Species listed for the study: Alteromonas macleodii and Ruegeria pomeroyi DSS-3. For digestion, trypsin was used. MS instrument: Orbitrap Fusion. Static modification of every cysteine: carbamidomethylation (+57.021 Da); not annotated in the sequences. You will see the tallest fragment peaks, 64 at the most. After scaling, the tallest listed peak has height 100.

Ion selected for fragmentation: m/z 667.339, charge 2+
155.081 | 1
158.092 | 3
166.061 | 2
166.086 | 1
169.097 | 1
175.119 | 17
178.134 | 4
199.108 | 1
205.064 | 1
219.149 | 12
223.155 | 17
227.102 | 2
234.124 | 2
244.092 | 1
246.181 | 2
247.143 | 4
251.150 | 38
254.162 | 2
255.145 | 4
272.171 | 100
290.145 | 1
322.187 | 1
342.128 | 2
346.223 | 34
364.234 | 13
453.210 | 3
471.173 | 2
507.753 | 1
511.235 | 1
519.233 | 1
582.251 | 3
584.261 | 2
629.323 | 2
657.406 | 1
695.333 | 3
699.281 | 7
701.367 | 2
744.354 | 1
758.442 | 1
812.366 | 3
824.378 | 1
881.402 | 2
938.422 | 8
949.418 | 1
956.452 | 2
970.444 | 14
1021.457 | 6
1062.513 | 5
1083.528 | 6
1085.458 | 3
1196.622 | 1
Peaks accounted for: 272.17 [y2]; 251.15 [b2]; 346.22 [b3-H2O]; 175.12 [y1]; 223.16 [a2]; 970.44 [y8]; 364.23 [b3]; 699.28 [internal PEDEID]; 1083.53 [y9]; 1062.51 [b9]; 255.15 [y2-NH3]; 158.09 [y1-NH3]; 254.16 [y2-H2O]; 342.13 [internal PED]; 227.10 [internal PE]; 629.32 [y5]; 471.17 [internal PEDE]; 744.35 [y6]; 199.11 [internal PE-CO]; 1196.62 [y10]
Suggested sequence: HLIPEDEIDPR
P(correct): 0.99
Calculated mass: 1332.6674 Da
Matched intensity: 77%
Organism: Ruegeria pomeroyi
Neutral mass: 1332.663 Da
Order taken from the database: P4-E5, E7-D9
Likely also present: FVM[+15.9949]GGELEYDR [z=2] - 247.14 [b2]; 290.15 [y2]; 453.21 [y3]; 582.25 [y4]; 695.33 [y5]; 824.38 [y6]; 881.40 [y7]; 938.42 [y8]; 1085.46 [y9]